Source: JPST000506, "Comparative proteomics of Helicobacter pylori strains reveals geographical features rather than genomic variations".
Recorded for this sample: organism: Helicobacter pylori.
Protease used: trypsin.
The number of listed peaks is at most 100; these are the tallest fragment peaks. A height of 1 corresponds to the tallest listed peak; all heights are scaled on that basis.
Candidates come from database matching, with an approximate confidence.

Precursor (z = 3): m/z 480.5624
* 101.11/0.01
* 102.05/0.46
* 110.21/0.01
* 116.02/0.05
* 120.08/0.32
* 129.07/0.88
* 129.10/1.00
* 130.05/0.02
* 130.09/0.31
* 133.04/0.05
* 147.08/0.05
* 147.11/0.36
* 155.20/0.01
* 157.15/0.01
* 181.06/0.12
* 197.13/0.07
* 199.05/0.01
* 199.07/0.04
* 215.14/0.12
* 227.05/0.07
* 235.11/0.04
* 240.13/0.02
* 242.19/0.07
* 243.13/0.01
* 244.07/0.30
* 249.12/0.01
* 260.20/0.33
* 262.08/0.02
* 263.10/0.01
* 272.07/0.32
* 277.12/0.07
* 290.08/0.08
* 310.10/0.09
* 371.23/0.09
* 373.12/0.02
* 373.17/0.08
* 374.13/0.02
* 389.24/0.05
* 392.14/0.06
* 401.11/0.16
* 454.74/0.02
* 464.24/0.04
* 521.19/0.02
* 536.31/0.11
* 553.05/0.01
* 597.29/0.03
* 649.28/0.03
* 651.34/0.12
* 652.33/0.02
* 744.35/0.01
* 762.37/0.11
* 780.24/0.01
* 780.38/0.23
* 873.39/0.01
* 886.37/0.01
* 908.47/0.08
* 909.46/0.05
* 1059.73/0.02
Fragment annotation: 147.11 [y1], 260.20 [y2], 389.24 [y3], 536.31 [y4], 651.34 [y5], 780.38 [y6], 908.47 [y7], 454.74 [y7++], 290.08 [b2], 129.10 [y1-H2O], 130.09 [y1-NH3], 242.19 [y2-H2O], 371.23 [y3-H2O], 762.37 [y6-H2O], 272.07 [b2-H2O], 401.11 [b3-H2O], 886.37 [b7-H2O], 102.05 [a1], 262.08 [a2], 215.14 [int(EI-CO)], 235.11 [int(DF-CO)], 243.13 [int(EI)], 249.12 [int(FE-CO)], 263.10 [int(DF)], 277.12 [int(FE)], 373.17 [int(KED)], 392.14 [int(EDF)], 521.19 [int(EDFE)], 101.11 [imm(K)], 120.08 [imm(F)], 133.04 [imm(C(cam))]
Proposed sequence: EC(+57.02)EIKEDFELK
Conf.: confident, 99%
Modified residues: carbamidomethylation on C2
Elemental formula: C62H98N14O23S
Calculated monoisotopic mass: 1438.6650 Da
Precursor mass error: +0.3 ppm
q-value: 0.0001
Protein match: Protein GrpE (grpE, A0AAE7P6L2)
Order not shown by the fragments: E1-C2, E3-I4